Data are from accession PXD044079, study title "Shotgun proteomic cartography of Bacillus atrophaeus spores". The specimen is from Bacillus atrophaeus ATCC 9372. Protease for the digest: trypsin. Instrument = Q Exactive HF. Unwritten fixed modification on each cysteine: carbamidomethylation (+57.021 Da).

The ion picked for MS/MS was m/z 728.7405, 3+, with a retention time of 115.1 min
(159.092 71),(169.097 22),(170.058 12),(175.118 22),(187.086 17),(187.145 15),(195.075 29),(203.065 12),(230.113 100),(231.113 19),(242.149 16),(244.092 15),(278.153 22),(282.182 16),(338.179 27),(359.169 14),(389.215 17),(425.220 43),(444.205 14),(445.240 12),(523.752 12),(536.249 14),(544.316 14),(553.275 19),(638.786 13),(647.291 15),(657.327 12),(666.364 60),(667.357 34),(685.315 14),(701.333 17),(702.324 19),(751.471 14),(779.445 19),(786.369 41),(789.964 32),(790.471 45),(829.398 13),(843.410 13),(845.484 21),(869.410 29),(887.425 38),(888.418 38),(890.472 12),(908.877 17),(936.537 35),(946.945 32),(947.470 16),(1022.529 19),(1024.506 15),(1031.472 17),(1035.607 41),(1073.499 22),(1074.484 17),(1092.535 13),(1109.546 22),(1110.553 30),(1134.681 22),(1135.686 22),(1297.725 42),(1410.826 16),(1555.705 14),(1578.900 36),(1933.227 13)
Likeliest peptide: TQFTQPALYVVNALSYLKK (fairly confident, 90%)
Molecular formula: C103H162N24O28 | Mass error: +0.3 ppm | Source protein: Malonyl CoA-acyl carrier protein transacylase (BATR1942_06355, A0ABM5LWJ9) | Location: 54-72 | Residues the ladder does not order: T1-Q2, F3-Q5, P6-A7, N12-A13, L14-K19
Marked peaks: 230.113 -> b2 | 790.471 -> y14++ isotope | 1297.725 -> y11 | 1035.607 -> y9 | 1578.900 -> y14 | 936.537 -> y8 | 789.964 -> y14++ | 1134.681 -> y10 | 1135.686 -> y10 isotope | 845.484 -> y15-NH3++ | 1410.826 -> y12 | 282.182 -> internal PAL | 359.169 -> b3-H2O | 685.315 -> b6-H2O | 751.471 -> y6 | 445.240 -> internal PALY